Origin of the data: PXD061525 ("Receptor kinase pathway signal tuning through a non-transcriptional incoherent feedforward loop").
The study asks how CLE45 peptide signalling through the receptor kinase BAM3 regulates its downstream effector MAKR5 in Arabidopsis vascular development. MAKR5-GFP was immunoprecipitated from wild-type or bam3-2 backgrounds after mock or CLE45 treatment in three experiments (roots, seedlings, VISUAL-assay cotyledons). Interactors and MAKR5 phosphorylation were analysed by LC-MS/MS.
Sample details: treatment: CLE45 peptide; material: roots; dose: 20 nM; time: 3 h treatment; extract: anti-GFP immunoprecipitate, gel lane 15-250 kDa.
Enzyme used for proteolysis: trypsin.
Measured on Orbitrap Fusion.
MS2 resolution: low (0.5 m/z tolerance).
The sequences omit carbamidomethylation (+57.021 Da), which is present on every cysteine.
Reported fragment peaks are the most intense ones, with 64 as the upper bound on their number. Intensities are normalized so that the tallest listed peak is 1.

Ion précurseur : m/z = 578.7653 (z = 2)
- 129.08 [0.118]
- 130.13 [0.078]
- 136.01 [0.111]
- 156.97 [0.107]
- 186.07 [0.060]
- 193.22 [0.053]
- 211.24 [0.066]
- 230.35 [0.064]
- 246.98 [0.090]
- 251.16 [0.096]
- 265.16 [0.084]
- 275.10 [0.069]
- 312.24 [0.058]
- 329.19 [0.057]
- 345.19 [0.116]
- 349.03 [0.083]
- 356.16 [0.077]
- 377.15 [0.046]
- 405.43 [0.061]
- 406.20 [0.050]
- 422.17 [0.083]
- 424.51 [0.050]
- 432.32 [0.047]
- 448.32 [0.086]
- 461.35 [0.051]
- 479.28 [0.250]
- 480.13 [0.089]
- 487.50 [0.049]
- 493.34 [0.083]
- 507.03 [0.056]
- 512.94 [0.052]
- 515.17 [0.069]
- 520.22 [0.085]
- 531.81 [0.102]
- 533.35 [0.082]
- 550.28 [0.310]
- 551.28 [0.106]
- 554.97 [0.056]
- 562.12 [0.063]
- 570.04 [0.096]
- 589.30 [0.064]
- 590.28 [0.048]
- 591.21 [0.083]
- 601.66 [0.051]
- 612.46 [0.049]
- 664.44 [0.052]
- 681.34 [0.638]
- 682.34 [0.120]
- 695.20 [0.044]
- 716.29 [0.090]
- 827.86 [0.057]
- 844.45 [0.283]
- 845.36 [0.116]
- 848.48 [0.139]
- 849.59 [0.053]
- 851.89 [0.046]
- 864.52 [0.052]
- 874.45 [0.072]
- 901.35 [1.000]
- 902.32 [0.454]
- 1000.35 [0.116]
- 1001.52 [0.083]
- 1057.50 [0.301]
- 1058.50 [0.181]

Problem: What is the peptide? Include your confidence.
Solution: VGVGYMAGSCR
Match probability: 99%
Other possibilities: none

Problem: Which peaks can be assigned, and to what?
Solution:
129.08 a2
136.01 Imm-Y
422.17 y3
448.32 a5
479.28 y4
480.13 y4 13C
520.22 y10-H2O^2
533.35 y5-NH3
550.28 y5
551.28 y5 13C
570.04 p-H2O^2
589.30 b6-H2O
681.34 y6
682.34 y6 13C
844.45 y7
845.36 y7 13C
901.35 y8
902.32 y8 13C
1000.35 y9
1001.52 y9 13C
1057.50 y10
1058.50 y10 13C

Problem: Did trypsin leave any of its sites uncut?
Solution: Missed cleavages: none.

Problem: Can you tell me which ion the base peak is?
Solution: The peak at m/z 901.35 is y8: the last 8 residues (GYMAGSCR), charge 1+.